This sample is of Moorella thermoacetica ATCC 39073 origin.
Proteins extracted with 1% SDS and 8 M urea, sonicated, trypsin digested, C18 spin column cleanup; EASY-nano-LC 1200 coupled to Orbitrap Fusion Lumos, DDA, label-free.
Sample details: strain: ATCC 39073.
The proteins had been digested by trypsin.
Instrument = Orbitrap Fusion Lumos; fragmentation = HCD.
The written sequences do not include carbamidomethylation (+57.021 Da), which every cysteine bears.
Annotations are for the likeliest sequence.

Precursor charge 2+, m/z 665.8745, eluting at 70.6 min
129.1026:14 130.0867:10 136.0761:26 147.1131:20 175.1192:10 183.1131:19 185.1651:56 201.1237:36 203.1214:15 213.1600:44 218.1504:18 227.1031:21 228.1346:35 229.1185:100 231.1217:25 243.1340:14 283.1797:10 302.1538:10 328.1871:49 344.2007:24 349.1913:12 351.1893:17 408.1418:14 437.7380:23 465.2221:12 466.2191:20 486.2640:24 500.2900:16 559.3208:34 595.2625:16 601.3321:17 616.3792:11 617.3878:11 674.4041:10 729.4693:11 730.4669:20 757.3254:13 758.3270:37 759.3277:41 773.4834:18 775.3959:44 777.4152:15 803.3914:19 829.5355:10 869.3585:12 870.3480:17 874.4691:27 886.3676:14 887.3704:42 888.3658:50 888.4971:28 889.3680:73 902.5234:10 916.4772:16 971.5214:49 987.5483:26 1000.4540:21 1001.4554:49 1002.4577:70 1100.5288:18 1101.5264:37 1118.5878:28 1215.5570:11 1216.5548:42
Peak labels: y(1) +R at 175.12, y(5) at 559.32, y(7) +TD at 775.40, y(9) +VL at 987.55, y(10) +M at 1118.59, b(2) +LV at 213.16, b(3) +M at 344.20, a(2) at 185.17
Possible sequences:
* LVMVLTDSPSIR	90%
Modified residues: none
Order taken from the database: L1-V2, V4-L5, T6-D7, S8-I11